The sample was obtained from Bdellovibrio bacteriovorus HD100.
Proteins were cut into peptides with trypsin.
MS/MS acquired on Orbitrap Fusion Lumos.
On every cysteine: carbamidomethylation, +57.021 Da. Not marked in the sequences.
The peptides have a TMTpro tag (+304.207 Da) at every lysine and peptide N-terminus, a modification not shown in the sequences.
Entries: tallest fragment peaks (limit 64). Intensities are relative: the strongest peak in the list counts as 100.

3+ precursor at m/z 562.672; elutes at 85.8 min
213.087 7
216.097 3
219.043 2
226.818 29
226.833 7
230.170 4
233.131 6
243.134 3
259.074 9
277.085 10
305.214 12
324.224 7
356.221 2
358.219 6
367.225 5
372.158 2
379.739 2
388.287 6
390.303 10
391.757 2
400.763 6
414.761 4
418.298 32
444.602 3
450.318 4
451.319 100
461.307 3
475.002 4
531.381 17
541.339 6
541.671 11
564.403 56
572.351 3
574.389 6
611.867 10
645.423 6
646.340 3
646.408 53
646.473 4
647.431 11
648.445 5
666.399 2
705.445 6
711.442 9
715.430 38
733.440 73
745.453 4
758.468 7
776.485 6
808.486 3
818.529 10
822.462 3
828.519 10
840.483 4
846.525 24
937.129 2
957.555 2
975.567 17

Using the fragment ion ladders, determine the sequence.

Precursor at m/z 562.672 and 3+, hence neutral mass 1684.994 Da.

y-ion ladder, read starting at the C-terminus, from H2O plus a proton (19.018):
y1 451.319: +432.301 = K(+304.21)
y2 564.403: +113.084 = L/I
y3 711.442: +147.039 = M(+15.99)
y4 840.483: +129.041 = E
MH+ exceeds the last y ion by 845.52, corresponding to a stretch that the mass alone does not identify

In the b series, reading runs from the N-terminus and begins at a proton (1.007):
b1 418.298: +417.291 = L/I with the terminal +304.21
b2 531.381: +113.083 = L/I
b3 646.408: +115.027 = D
b4 733.440: +87.032 = S
b5 846.525: +113.085 = L/I
b6 975.567: +129.042 = E
Remaining mass between the last b ion and MH+ - H2O: 692.42 = a stretch that the mass alone does not identify

The peptide assignment is IIDSLEM(ox)LK, for which the calculated mass is 1684.993 Da. Note that the steps do not separate L from I.

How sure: 99%
Ions assigned: {"y(1)": 451.319, "y(2)": 564.403, "y(3)": 711.442, "y(3)^2": 356.221, "y(4)": 840.483, "b(1)": 418.298, "b(2)": 531.381, "b(3)": 646.408, "b(4)": 733.440, "b(5)": 846.525, "b(6)": 975.567, "y(3)-CH4SO^2": 324.224, "y(4)-CH4SO": 776.485, "b(4)-H2O": 715.430, "b(5)-H2O": 828.519, "b(6)-H2O": 957.555, "a(1)": 390.303, "a(4)": 705.445, "a(5)": 818.529, "p-CH4SO^3": 541.339, "internal LE": 243.134, "internal EM(ox)-H2O": 259.074, "internal EM(ox)": 277.085, "tag ion": 305.214, "p-CH4SO^3+i": 541.671}